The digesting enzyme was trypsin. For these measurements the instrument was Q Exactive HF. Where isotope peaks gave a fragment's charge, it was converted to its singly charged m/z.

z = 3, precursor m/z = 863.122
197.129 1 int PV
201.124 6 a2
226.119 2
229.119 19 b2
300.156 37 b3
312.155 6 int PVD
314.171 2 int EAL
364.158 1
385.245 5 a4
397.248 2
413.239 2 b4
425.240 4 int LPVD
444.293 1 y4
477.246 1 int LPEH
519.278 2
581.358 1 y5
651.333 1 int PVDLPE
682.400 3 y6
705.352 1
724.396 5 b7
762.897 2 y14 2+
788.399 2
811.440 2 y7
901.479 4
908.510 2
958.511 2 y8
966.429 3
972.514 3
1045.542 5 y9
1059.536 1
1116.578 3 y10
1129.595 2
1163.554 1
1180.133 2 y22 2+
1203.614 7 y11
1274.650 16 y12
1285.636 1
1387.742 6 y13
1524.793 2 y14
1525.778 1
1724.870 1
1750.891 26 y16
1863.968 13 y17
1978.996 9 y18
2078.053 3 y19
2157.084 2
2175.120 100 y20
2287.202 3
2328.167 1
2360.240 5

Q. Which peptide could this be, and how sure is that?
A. VEALPVDLPEHIASASFETHAVVR
Confidence: very high, 99%
Next best: none found

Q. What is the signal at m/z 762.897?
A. That's y14 2+ at m/z 762.897, in other words the last 14 residues (HIASASFETHAVVR), charge 2+.

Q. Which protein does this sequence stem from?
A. Vitellogenin 6 precursor (vtg6, A0A8M1NG90), residues 908 to 931.